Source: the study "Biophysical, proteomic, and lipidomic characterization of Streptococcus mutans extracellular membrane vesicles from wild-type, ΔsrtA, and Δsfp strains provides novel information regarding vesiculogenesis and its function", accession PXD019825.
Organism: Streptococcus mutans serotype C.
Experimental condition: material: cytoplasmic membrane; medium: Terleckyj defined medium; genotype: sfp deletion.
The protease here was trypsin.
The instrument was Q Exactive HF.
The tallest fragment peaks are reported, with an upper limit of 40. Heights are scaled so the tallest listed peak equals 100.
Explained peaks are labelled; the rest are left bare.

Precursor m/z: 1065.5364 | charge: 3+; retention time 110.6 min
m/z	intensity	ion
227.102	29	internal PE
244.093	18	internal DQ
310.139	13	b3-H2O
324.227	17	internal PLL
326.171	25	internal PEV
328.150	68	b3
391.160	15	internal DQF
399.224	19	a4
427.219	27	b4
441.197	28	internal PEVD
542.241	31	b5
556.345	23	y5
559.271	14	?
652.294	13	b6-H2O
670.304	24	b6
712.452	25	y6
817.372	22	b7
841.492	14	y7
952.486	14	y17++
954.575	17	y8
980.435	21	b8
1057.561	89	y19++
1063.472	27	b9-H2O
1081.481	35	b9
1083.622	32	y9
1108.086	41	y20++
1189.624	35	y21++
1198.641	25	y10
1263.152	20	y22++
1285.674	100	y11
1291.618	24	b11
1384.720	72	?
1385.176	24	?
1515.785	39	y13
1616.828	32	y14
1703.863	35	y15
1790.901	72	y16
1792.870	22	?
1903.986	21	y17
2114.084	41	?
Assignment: TPEVDQFYTPLLSSTMVSDELERPNVVK, 0.98
Molecular formula: C141H224N34O48S
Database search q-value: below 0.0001
Protein: Levansucrase (ftf, P11701)
Organism: Streptococcus mutans
Order taken from the database: T1-E3, P10-L11, M16-V17, P24-K28